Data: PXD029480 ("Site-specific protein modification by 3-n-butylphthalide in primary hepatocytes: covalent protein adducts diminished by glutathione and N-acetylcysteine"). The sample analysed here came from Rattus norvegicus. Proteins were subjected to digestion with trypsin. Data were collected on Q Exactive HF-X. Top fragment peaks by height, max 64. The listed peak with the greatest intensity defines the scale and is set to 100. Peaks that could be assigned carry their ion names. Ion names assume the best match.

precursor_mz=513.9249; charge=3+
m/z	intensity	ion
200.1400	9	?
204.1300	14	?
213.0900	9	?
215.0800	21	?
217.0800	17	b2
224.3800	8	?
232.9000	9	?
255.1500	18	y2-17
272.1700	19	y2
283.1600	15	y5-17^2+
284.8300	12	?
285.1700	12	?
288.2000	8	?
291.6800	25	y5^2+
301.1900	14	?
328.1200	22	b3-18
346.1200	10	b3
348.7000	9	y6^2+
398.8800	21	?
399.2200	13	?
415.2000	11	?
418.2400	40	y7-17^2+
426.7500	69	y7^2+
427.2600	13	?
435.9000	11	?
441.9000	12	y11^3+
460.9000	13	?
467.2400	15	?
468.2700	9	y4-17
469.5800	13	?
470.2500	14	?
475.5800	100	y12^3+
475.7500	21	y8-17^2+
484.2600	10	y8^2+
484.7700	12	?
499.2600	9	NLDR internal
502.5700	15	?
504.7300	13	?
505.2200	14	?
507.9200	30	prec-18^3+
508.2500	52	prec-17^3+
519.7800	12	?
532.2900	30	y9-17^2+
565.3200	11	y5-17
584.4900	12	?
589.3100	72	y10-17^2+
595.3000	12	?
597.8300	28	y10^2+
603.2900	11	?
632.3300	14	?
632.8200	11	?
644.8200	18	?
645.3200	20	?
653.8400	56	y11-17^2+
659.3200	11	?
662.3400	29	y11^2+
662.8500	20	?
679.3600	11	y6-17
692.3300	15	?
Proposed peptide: DTENLDRNPGRPR (99%)
PTMs: none
Monoisotopic mass: 1538.7550 Da
Precursor error: -1.4 ppm
Share of listed intensity explained: 62%
Bonds covered: 8 of 12
Protein: Glycine N-acyltransferase-like protein (Glyatl1, B1H250)
Observed mass: 1538.753 Da
Order not shown by the fragments: N4-L5, P9-R11, P12-R13